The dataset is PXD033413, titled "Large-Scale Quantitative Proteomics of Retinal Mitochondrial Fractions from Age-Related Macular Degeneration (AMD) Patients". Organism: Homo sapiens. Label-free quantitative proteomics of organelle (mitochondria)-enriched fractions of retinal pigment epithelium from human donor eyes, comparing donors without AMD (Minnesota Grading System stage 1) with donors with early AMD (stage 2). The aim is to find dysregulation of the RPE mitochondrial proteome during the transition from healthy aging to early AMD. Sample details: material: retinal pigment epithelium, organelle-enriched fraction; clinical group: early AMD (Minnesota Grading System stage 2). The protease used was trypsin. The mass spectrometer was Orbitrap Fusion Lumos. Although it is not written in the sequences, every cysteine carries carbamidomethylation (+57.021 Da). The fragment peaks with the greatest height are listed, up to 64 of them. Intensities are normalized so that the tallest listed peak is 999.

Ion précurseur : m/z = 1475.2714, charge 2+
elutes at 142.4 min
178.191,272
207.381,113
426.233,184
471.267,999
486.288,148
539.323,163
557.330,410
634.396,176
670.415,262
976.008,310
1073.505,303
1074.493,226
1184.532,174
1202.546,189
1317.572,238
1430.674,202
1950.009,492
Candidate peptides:
- LSTAIALIGCPPLVLLDEPTTGMDPQAR	0.90
Error: -2.3 ppm | Explained intensity: 74%
Marked peaks:
mz,ion
471.267,y4
486.288,b5
539.323,b6-H2O
557.330,b6
670.415,b7
1073.505,y10
1184.532,y11-H2O
1202.546,y11
1317.572,y12
1430.674,y13
1950.009,y18